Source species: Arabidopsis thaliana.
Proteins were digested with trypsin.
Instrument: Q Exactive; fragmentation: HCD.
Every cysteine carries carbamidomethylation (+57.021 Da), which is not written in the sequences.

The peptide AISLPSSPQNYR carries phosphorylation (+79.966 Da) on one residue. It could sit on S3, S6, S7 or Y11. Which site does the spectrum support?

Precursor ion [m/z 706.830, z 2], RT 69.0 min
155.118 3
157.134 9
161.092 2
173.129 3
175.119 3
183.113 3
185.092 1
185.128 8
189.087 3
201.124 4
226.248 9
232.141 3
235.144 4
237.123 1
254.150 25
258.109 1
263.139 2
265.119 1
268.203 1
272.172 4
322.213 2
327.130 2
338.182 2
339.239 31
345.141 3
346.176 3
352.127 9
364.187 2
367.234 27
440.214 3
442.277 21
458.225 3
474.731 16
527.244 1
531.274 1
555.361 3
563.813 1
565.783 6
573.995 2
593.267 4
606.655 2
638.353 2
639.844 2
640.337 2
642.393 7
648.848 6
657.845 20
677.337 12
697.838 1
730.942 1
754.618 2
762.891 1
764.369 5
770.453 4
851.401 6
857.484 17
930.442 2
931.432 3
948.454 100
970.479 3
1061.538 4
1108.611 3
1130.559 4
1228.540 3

Assigned site S3: AIS[Phospho]LPSSPQNYR. Modification at S3 explains b3 at 352.127, y8^2+ at 474.731 and y8 at 948.454; modification at S6 does not. The modification must be on S3, not on S7, to fit b3 at 352.127, y8^2+ at 474.731 and y8 at 948.454. The site that agrees with y8^2+ at 474.731, y5 at 677.337 and y8 at 948.454 is S3 and not Y11.

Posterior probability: 99%
Peak identities: {"175.119": "y1", "338.182": "y2", "677.337": "y5", "764.369": "y6", "851.401": "y7", "948.454": "y8", "474.731": "y8^2+", "1061.538": "y9", "531.274": "y9^2+", "1228.540": "y10", "185.128": "b2", "352.127": "b3", "930.442": "y8-H2O", "931.432": "y8-NH3", "1130.559": "y10-H3PO4", "565.783": "y10-H3PO4^2+", "254.150": "b3-H3PO4", "367.234": "b4-H3PO4", "638.353": "b7-H3PO4", "157.134": "a2", "657.845": "precursor-H3PO4^2+", "185.092": "PS internal"}